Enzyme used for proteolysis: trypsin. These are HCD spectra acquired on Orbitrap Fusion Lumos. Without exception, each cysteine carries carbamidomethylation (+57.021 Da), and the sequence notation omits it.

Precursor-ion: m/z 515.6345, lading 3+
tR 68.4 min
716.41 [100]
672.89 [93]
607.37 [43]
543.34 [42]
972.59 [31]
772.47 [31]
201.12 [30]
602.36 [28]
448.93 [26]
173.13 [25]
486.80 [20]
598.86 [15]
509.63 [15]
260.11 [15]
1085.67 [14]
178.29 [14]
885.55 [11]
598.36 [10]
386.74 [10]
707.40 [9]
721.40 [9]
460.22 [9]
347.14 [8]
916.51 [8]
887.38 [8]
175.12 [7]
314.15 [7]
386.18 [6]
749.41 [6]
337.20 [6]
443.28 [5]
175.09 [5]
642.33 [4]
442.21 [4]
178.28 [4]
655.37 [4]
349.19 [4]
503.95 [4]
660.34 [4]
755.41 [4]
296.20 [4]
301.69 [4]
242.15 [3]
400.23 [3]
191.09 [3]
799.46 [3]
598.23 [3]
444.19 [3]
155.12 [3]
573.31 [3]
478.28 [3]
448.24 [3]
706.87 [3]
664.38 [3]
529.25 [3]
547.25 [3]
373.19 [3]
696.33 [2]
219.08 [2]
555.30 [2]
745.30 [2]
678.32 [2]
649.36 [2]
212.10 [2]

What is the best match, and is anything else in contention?
LSMQLSIVAGELKR (confident)

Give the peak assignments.
175.12 y1, 602.36 y5, 301.69 y5++, 337.20 y6++, 772.47 y7, 386.74 y7++, 885.55 y8, 443.28 y8++, 972.59 y9, 486.80 y9++, 1085.67 y10, 543.34 y10++, 607.37 y11++, 672.89 y12++, 448.93 y12+++, 716.41 y13++, 201.12 b2, 460.22 b4, 573.31 b5, 660.34 b6, 598.36 y11-H2O++, 598.86 y11-NH3++, 664.38 y12-NH3++, 707.40 y13-H2O++, 314.15 b3-H2O, 442.21 b4-H2O, 555.30 b5-H2O, 642.33 b6-H2O, 755.41 b7-H2O, 173.13 a2, 509.63 parent-H2O+++, 191.09 internal SM-CO, 219.08 internal SM, 242.15 internal QL, 260.11 internal MQ, 347.14 internal SMQ, 373.19 internal MQL